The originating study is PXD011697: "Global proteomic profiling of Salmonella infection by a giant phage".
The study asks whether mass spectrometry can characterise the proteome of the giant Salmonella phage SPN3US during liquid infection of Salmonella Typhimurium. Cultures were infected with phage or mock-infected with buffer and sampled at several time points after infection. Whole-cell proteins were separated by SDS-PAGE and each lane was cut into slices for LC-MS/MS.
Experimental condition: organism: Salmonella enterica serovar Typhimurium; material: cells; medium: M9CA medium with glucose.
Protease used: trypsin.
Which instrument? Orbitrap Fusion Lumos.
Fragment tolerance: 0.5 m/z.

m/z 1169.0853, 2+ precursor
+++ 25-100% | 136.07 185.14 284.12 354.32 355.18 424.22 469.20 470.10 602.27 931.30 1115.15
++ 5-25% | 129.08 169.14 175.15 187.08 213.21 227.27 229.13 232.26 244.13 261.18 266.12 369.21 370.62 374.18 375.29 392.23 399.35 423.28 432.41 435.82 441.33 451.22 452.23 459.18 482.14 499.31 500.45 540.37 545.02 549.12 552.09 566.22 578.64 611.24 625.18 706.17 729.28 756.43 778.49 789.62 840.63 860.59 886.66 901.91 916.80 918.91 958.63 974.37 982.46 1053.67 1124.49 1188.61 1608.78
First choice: DPAANPYLC[Carbamidomethyl]FAALLM[Oxidation]AGLDGIK, 90%
Chemical formula: C105H165N25O31S2
Bond coverage: 8 of 21
Measured neutral mass: 2336.156 Da
Peaks accounted for: 129.08 [y1-H2O]; 136.07 [immonium Y]; 185.14 [a2]; 213.21 [b2]; 266.12 [b3-H2O]; 284.12 [b3]; 355.18 [b4]; 451.22 [b5-H2O]; 469.20 [b5]; 470.10 [b5 M+1]; 549.12 [b6-NH3]; 566.22 [b6]; 602.27 [y6]; 729.28 [b7]; 886.66 [y16 2+]; 974.37 [a9]; 1188.61 [y12]; 1608.78 [y15]